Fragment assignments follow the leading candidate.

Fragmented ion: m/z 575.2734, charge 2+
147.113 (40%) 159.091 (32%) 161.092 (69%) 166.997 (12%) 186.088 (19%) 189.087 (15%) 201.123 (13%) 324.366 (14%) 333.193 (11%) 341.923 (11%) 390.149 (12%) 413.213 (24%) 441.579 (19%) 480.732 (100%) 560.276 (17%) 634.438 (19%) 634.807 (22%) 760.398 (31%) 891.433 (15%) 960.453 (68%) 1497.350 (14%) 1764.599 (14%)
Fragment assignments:
147.113	y1
390.149	b3
413.213	y3
560.276	y4
760.398	y6
891.433	y7
Peptide matches:
* [-17.0265]-QFMSLFHEK 99%
Molecular formula: C54H76N12O14S
Precursor error: -0.2 ppm
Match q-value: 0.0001
From protein: Dynein heavy chain, cytoplasmic (dhc-1, Q19020)
Position in protein: 3125-3133
Protein's organism: Caenorhabditis elegans
Residues whose order the peaks leave open: Q1-F2, S4-L5, H7-E8

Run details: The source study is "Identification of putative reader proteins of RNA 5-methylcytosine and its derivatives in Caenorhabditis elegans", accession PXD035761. The biological source of the sample is Caenorhabditis elegans. Sample details: material: whole worm lysate, RNA bait pulldown; time: gravid adult; medium: NGM plates with E. coli HB101. Proteins were subjected to digestion with trypsin. Source instrument: Q Exactive. Fragment peaks have been charge-reduced to 1+ wherever their charge could be determined.